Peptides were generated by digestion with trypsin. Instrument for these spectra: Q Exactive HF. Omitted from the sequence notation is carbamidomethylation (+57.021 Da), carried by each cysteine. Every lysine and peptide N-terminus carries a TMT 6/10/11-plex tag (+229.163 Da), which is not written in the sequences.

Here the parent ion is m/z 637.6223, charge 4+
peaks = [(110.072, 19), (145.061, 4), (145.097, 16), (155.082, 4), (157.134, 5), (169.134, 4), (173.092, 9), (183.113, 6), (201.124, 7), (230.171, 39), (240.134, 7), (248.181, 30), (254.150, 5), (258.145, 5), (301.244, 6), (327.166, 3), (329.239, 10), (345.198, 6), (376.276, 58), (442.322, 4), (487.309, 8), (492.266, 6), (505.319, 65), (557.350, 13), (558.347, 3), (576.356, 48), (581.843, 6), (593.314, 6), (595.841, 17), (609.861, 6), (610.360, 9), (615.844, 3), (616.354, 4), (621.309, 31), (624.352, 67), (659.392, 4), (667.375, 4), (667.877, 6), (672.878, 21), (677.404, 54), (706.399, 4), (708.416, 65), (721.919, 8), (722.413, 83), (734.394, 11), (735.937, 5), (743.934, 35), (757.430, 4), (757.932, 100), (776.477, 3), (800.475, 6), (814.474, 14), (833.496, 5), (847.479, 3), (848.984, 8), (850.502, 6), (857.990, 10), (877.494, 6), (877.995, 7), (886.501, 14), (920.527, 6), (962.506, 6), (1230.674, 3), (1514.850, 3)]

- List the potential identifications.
  VLDRPGPPEGPVAISGVTAEK (prob. 0.99)

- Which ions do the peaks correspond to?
  757.93 b13++
722.41 b12++
624.35 b10++
505.32 y2
376.28 y1
677.40 y4
576.36 y3
230.17 tag ion
672.88 b11++
595.84 b9++
145.10 internal TA-CO
886.50 b16++
814.47 b14++
557.35 b3
857.99 b15++
329.24 b1
173.09 internal TA
848.98 b15-H2O++
487.31 y2-H2O
240.13 internal ISG-H2O
878.00 b16-NH3++
201.12 internal IS
183.11 internal IS-H2O
850.50 b6-NH3
877.49 b16-H2O++
301.24 a1
920.53 y7
833.50 y6
258.15 internal ISG
254.15 internal GPV
659.39 y4-H2O
155.08 internal PG
442.32 b2
145.06 internal SG
558.35 y3-H2O
1514.85 b13
615.84 b10-NH3++
776.48 y5
1230.67 b10-NH3

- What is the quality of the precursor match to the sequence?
  Calculated m/z 637.6191 implies an error of +5.0 ppm.

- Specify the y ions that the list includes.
  y1, y2, y3, y4, y5, y6 and y7.

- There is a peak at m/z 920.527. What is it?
  m/z 920.527 corresponds to y7, i.e. the last 7 residues (SGVTAEK), charge 1+.

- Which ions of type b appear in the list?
  b1, b2, b3, b9, b10, b11, b12, b13, b14, b15 and b16.